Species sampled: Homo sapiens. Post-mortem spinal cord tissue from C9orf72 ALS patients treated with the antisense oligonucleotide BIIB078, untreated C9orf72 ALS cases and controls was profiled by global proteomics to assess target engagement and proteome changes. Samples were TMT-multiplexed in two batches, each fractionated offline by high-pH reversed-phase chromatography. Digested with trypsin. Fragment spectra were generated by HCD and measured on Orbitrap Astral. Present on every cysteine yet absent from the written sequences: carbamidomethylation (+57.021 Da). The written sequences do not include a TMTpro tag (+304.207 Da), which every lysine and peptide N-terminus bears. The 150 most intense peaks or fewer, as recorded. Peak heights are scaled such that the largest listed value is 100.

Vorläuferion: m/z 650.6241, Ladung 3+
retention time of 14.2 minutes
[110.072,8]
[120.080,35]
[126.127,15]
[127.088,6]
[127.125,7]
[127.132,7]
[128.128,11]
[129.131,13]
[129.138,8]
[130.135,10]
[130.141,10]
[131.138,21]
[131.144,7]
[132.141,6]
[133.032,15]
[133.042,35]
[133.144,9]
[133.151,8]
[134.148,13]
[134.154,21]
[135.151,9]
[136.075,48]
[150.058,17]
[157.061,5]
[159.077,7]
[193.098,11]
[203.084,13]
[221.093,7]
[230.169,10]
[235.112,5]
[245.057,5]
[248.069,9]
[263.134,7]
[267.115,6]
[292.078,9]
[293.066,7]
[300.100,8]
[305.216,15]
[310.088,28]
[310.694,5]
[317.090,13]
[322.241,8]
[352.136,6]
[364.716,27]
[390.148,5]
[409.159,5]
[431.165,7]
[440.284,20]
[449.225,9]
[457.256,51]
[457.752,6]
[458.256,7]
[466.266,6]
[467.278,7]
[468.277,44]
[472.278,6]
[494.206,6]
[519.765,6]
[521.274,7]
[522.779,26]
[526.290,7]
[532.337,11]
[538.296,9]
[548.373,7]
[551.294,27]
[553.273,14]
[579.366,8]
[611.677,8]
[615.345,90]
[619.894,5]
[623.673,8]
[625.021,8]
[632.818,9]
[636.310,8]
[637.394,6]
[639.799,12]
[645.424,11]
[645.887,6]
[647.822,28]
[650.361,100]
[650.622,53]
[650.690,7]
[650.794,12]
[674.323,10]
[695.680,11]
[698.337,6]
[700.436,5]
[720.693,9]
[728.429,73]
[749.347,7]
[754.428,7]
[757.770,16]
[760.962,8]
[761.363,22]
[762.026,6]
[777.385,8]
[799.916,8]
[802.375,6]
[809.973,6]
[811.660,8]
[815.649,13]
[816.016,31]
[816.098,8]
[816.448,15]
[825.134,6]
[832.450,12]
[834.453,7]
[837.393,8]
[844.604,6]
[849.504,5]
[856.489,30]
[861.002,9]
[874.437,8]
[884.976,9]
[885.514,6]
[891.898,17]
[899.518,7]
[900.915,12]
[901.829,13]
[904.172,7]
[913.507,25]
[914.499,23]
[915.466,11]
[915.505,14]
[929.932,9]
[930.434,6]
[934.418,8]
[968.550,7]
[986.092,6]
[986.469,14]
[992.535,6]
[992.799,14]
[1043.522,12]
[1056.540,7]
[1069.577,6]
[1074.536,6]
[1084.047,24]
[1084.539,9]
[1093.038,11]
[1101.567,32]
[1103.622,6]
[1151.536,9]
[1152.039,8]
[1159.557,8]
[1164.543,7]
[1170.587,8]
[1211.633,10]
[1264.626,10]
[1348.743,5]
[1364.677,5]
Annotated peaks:
150.058	y1 +M
310.088	y2 +C
468.277	b1 +Y
615.345	b2 +F
728.429	b3 +L
856.489	b4 +Q
913.507	b5 +G
1101.567	b7 +MG
1264.626	b8 +Y
292.078	y2-H2O
440.284	a1
700.436	a3
885.514	a5
650.622	precursor+++
120.080	imm(F)
133.042	imm(C(cam))
136.075	imm(Y)
305.216	whole tag
126.127	reporter
127.125	reporter
127.132	reporter
128.128	reporter
129.131	reporter
129.138	reporter
130.135	reporter
130.141	reporter
131.138	reporter
131.144	reporter
132.141	reporter
133.144	reporter
133.151	reporter
134.148	reporter
134.154	reporter
135.151	reporter
Suggested sequence: YFLQGMGYMASSCM (confidence 99%)
Theoretical neutral mass: 1948.8516 Da | Mass error: -0.6 ppm | Intensity explained: 38% | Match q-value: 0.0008 | Species: Homo sapiens | Measured neutral mass: 1948.850 Da | Termini: one end was not made by the enzyme | Stretches of unproven order: M6-G7, M9-S12